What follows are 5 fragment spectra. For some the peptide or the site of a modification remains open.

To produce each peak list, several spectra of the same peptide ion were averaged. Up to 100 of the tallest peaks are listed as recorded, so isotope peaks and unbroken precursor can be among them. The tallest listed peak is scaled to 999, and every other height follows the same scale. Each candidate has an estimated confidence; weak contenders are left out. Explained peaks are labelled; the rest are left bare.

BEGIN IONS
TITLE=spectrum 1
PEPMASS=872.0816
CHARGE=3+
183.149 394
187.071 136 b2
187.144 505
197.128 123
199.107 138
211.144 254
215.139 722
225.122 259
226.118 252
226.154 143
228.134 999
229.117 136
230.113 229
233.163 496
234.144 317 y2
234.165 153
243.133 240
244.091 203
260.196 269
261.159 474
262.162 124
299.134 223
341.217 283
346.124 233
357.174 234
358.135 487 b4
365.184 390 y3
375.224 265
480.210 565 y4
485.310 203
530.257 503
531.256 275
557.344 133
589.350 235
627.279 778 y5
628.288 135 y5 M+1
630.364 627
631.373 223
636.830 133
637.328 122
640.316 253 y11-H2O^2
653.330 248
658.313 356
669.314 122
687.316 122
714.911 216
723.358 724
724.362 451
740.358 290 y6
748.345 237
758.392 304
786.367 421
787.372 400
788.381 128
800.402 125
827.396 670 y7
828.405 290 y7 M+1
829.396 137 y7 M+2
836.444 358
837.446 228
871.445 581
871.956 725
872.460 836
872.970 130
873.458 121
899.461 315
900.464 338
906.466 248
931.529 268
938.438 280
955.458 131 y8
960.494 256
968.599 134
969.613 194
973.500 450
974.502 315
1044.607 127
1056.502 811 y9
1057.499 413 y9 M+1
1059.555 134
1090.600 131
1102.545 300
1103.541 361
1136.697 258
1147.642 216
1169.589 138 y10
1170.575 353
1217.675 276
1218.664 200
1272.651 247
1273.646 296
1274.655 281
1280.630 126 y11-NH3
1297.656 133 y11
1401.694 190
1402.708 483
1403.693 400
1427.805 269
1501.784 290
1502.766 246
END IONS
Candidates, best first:
- DANGINSN(deam)ATSASLQLTQSIFDMSK, tentative, 50%
- DANGIN(deam)SNATSASLQLTQSIFDMSK, tentative, 50%
These differ only in where the modification sits.
From protein: Outer membrane protein TolC (tolC, P02930)

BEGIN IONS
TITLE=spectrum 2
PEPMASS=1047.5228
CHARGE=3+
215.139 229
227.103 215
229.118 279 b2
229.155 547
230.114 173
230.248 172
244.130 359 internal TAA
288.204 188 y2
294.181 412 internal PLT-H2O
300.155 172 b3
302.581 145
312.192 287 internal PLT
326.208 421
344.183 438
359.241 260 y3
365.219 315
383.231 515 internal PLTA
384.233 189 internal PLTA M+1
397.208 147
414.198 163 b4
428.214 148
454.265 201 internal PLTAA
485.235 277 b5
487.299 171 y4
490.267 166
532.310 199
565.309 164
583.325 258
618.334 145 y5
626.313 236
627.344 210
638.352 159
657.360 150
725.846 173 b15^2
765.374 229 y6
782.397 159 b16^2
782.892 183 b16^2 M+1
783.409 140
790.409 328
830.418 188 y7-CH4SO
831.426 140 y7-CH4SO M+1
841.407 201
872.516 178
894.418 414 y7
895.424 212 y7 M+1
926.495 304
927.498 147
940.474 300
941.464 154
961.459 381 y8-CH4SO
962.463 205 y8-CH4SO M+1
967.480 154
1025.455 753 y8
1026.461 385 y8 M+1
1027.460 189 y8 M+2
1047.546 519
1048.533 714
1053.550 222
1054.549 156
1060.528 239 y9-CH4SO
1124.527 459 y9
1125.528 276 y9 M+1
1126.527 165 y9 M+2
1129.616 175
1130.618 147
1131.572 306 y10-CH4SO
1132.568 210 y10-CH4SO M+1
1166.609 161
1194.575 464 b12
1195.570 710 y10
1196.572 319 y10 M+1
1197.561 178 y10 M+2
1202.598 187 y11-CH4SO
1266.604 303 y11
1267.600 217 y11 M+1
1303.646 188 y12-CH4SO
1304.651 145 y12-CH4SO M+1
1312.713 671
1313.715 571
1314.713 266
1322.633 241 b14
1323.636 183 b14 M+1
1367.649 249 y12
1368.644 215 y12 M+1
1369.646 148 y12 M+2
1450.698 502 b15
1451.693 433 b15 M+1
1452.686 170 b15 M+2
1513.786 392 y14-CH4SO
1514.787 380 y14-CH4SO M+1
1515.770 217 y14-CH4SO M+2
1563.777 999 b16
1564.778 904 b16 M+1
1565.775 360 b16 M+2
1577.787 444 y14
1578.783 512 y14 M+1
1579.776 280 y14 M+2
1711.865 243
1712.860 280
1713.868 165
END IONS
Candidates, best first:
- DLANALDTSHGVGAQLPLTAAVMEM(ox)MQALR, good, 85%
- DLANALDTSHGVGAQLPLTAAVMEMM(ox)QALR, speculative, 10%
These differ only in where the modification sits.
Theoretical neutral mass: 3139.5464 Da | From protein: 2-hydroxy-3-oxopropionate reductase (garR, P0ABQ2)

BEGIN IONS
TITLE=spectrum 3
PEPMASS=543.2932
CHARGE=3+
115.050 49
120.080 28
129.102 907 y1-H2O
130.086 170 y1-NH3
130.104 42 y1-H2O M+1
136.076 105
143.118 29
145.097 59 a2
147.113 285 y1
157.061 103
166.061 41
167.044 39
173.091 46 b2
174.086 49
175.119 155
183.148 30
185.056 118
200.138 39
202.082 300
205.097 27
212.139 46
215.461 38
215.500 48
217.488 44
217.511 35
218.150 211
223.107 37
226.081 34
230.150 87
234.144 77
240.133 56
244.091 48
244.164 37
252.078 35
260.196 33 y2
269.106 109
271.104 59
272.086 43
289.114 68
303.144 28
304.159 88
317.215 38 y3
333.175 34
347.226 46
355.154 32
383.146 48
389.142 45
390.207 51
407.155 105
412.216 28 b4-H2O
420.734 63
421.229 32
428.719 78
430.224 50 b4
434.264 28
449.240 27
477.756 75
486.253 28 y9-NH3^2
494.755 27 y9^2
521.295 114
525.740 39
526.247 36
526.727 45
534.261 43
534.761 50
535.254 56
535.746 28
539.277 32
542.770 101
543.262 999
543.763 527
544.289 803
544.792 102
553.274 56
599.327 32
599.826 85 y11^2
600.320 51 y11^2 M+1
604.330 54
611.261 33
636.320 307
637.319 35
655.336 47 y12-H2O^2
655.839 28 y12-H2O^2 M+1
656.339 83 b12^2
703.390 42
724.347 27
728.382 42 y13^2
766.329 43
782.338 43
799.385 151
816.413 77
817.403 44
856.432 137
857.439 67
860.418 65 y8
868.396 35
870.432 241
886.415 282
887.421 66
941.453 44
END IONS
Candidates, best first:
- ATKEPIKNEANN(deam)GLK, tentative, 50%
- ATKEPIKN(deam)EANNGLK, tentative, 45%
These differ only in where the modification sits.
From protein: Peptidyl-prolyl cis-trans isomerase B (ppiB, P23869)

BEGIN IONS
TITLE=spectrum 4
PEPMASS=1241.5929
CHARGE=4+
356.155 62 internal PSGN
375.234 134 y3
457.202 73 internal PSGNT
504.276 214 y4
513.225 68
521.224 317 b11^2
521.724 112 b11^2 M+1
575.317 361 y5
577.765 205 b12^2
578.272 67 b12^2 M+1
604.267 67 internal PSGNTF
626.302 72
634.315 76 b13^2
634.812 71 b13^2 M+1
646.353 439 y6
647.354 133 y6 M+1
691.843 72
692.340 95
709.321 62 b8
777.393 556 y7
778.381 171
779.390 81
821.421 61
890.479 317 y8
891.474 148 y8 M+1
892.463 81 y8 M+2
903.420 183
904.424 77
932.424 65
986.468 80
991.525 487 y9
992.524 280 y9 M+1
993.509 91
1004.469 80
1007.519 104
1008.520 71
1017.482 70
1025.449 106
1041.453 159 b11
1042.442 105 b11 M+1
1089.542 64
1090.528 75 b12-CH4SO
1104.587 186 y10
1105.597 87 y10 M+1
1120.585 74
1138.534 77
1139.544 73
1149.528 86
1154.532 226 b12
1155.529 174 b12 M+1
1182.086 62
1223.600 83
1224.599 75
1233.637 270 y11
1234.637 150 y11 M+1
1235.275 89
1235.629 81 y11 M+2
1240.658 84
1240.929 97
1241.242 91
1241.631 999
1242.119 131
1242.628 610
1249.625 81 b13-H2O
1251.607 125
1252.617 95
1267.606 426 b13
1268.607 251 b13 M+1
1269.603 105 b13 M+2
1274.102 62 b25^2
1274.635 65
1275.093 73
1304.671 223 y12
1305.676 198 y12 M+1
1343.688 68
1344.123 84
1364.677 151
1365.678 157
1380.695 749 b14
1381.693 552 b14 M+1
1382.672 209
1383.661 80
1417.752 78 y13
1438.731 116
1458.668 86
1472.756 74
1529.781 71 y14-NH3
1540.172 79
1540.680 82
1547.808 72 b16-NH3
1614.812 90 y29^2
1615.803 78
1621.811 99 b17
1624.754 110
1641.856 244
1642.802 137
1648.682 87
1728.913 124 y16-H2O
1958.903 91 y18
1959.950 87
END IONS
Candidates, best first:
- DGVHTAGAM(ox)NALLLPSGNTFIADTYVN(deam)DEPDAEELAEITLMAAETVR, tentative, 55%
- DGVHTAGAM(ox)NALLLPSGN(deam)TFIADTYVNDEPDAEELAEITLMAAETVR, speculative, 35%
These differ only in where the modification sits.
From protein: NADP-dependent malic enzyme (maeB, P76558)

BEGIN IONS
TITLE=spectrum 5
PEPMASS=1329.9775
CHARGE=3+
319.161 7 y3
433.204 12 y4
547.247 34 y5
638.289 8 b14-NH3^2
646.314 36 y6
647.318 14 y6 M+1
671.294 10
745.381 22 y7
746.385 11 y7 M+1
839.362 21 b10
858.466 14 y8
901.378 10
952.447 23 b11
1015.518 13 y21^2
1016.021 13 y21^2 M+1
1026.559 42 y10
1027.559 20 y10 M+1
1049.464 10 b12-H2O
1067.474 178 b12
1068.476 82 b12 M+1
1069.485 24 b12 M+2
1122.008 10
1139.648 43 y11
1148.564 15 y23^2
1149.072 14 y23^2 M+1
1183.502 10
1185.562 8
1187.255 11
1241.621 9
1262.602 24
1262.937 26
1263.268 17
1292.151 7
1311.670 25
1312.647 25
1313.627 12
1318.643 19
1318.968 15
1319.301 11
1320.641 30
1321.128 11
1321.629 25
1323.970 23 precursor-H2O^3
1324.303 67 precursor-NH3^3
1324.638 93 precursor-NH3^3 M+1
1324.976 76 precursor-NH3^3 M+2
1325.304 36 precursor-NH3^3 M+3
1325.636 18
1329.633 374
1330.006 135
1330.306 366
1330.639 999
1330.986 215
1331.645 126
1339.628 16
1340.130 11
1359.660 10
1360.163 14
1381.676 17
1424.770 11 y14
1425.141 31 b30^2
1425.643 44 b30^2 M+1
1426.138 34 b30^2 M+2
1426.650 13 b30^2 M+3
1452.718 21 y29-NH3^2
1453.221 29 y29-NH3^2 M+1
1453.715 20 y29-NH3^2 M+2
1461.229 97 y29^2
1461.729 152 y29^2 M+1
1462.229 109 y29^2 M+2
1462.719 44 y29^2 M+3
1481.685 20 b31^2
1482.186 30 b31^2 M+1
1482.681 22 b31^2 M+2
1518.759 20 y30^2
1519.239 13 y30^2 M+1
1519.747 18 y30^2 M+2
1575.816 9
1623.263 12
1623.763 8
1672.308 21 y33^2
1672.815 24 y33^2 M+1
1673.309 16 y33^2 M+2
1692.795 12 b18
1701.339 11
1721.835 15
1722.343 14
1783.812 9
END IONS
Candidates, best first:
- ASAAESAGGHLDPQNTGKHEGPEGAGHLGDLPALVVNNDGK, good, 90%
Theoretical neutral mass: 3986.9107 Da | From protein: Superoxide dismutase [Cu-Zn] (sodC, P0AGD1)

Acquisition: Sample from Escherichia coli. Acquired with HCD fragmentation.